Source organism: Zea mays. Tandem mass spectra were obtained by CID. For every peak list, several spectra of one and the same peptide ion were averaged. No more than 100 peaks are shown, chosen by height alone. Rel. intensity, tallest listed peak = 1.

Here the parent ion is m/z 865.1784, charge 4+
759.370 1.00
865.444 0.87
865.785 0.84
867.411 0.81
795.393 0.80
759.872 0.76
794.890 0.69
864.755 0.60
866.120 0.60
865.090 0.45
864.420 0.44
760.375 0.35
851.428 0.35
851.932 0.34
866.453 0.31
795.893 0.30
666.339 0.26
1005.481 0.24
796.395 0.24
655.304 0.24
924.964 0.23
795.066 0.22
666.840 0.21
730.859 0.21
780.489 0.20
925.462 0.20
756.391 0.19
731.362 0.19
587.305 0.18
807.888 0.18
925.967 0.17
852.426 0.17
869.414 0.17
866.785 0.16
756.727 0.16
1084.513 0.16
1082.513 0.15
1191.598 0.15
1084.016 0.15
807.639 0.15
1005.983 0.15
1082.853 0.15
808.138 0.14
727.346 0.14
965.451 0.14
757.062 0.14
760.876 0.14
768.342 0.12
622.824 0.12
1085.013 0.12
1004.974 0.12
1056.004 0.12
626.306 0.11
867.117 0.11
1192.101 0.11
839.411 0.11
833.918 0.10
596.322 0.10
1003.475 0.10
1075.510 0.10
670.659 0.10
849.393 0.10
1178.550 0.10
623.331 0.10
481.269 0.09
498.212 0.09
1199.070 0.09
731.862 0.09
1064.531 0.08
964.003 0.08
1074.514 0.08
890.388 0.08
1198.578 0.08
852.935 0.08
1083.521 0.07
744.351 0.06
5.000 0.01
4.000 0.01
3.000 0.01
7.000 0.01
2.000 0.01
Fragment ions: b6 at 481.269, PGLDD internal at 498.212, y11++ at 587.305, y5 at 596.322, y12++ at 622.824, y12++ isotope at 623.331, y13++ at 666.339, y13++ isotope at 666.840, y14++ at 730.859, y14++ isotope at 731.362, y14++ 2nd isotope at 731.862, y15++ at 759.370, y15++ isotope at 759.872, y15++ 2nd isotope at 760.375, y15++ 3rd isotope at 760.876, b9 at 768.342, y16++ at 794.890, y16++ isotope at 795.393, y16++ 2nd isotope at 795.893, y16++ 3rd isotope at 796.395, a10 at 839.411, b10-H2O at 849.393, y17++ at 851.428, y17++ isotope at 851.932, y17++ 2nd isotope at 852.426, y17++ 3rd isotope at 852.935, b10 at 867.411, y18++ at 924.964, y18++ isotope at 925.462, y18++ 2nd isotope at 925.967, y19++ at 1004.974, y19++ isotope at 1005.481, y19++ 2nd isotope at 1005.983, y21++ at 1084.016, y21++ isotope at 1084.513, y21++ 2nd isotope at 1085.013, b13 at 1178.550
Candidate sequences:
- GGVPGLDDGVPVDLGTC(+57.02)FLAGESAGGNIVHHVANR (prob. 0.90)
Calculated mass: 3456.6845 Da
Cleavages seen: 15 of 34